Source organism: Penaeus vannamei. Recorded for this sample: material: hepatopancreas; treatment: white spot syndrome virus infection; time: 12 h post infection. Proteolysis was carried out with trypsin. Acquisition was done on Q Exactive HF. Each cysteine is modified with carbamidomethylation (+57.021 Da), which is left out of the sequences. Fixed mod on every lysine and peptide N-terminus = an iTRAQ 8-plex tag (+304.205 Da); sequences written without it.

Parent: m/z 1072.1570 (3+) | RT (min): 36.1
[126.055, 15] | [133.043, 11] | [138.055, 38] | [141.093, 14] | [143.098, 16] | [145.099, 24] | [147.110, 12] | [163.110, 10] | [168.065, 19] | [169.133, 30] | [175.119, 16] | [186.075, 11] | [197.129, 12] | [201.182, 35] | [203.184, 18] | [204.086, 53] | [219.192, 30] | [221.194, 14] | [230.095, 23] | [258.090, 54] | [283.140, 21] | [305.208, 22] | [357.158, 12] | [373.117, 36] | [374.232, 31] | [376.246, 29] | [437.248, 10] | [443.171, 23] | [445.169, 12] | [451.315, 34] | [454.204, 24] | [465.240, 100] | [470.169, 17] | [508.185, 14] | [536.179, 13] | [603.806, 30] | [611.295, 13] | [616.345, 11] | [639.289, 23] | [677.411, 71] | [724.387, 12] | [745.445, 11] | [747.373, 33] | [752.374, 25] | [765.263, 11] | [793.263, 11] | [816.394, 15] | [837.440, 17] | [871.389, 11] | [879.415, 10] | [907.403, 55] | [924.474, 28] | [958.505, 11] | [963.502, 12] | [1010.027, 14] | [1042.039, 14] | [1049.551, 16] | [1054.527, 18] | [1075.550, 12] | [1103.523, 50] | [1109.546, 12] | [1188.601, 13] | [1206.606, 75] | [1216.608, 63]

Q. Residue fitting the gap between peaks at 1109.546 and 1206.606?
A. Observed 97.060, residue mass 97.053, matched to proline (P).

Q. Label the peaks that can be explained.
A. 465.240: b(1); 1206.606: y(8); 677.411: y(3); 1216.608: b(8); 907.403: b(5); 1103.523: b(7); 373.117: internal CPD; 451.315: y(1); 747.373: b(4); 603.806: y(8)++; 924.474: y(5); 639.289: internal PGQCPV; 443.171: internal PGQC; 283.140: internal PGQ; 470.169: internal PCPD; 837.440: y(4); 1188.601: y(8)-H2O; 536.179: internal PDCY; 357.158: internal CPV; 1109.546: y(7); 793.263: internal PCPDCY; 871.389: y(12)++; 133.043: imm C(cam); 437.248: a(1)

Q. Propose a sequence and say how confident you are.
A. CPGQCPVIPCPDCYPGQSCPEK [0.99]